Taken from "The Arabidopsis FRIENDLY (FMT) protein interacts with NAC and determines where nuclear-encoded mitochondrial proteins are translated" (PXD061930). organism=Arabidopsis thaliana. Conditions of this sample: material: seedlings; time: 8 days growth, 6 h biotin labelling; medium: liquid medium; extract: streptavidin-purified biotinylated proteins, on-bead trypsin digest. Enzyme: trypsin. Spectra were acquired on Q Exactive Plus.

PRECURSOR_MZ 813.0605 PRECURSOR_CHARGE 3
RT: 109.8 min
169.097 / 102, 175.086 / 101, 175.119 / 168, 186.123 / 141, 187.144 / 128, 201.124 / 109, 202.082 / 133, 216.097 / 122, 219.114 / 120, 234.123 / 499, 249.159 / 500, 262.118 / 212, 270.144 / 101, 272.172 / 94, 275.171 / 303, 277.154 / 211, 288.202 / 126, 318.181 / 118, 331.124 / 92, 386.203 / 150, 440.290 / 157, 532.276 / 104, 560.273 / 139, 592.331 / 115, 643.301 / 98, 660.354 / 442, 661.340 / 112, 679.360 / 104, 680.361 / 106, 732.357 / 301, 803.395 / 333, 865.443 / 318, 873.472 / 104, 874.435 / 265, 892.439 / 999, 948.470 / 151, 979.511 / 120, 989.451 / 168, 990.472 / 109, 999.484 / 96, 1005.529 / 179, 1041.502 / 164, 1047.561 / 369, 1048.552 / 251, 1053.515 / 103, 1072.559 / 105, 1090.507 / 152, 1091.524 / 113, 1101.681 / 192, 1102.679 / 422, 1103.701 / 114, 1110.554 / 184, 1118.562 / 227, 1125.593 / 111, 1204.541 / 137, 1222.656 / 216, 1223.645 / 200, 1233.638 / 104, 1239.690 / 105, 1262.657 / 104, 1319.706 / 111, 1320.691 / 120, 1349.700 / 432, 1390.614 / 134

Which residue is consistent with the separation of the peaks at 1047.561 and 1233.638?
It works out to 186.077, which fits tryptophan (W) (residue mass 186.079).

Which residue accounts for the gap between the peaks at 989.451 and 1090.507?
Gap of 101.056 observed, consistent with residue mass 101.048 for threonine (T).

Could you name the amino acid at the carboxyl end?
Q (glutamine).

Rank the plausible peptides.
NFSSGLKDVVWNTDAAAEEQKQ
Estimated confidence: 99%

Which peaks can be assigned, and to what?
275.171 y2, 532.276 y4, 732.357 y6, 803.395 y7, 874.435 y8, 989.451 y9, 1090.507 y10, 1204.541 y11, 1390.614 y12, 262.118 b2, 948.470 b9, 1047.561 b10, 1233.638 b11, 386.203 y3-NH3, 643.301 y5-H2O, 234.123 a2, 331.124 internal NTD

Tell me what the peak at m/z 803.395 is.
The peak at m/z 803.395 is y7: the last 7 residues (AAEEQKQ), charge 1+.

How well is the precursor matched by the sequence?
Theoretical m/z 813.0592; mass error +1.6 ppm.

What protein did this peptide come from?
CBL-interacting serine/threonine-protein kinase 9 (CIPK9, Q9MAM1), residues 426 to 447; the same sequence is also encoded elsewhere (other genes: 1).